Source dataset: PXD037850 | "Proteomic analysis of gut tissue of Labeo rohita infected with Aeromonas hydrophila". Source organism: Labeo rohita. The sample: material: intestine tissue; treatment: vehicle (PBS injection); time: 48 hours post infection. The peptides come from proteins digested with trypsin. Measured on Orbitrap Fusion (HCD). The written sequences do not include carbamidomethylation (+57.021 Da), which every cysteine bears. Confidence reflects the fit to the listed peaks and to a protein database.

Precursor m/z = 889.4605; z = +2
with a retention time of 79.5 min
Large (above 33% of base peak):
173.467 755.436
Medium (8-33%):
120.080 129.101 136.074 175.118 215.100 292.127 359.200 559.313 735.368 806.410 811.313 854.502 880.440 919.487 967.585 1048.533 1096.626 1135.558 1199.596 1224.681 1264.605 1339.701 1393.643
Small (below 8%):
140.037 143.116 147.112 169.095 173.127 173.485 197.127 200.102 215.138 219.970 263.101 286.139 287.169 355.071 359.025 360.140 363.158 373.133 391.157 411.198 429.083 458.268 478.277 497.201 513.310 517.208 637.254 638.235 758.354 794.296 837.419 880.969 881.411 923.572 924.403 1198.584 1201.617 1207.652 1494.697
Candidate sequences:
#1 AGYFDQEIVPVTVPSR | 99%
Modified residues: none; Molecular formula: C81H124N20O25; Monoisotopic mass: 1776.9046 Da; Mass error: +1.0 ppm; Intensity explained: 53%; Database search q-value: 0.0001; Order not shown by the fragments: A1-Y3, P10-V11, P14-S15
Fragment assignments: 120.08 -> F immonium, 136.07 -> Y immonium, 175.12 -> y1, 197.13 -> VP internal, 263.10 -> FD internal, 292.13 -> b3, 359.20 -> y3, 373.13 -> DQE internal, 391.16 -> FDQ internal, 458.27 -> y4, 559.31 -> y5, 755.44 -> y7, 794.30 -> b7-NH3, 811.31 -> b7, 854.50 -> y8, 880.44 -> prec-H2O²⁺, 924.40 -> b8, 967.59 -> y9, 1096.63 -> y10, 1207.65 -> y11-NH3, 1224.68 -> y11, 1339.70 -> y12
Apparently also in the isolation window: VDATEESELAQEFGVR (2+), giving 215.10 -> b2, 286.14 -> b3, 735.37 -> y6, 806.41 -> y7, 919.49 -> y8, 1048.53 -> y9, 1135.56 -> y10, 1264.61 -> y11, 1393.64 -> y12, 1494.70 -> y13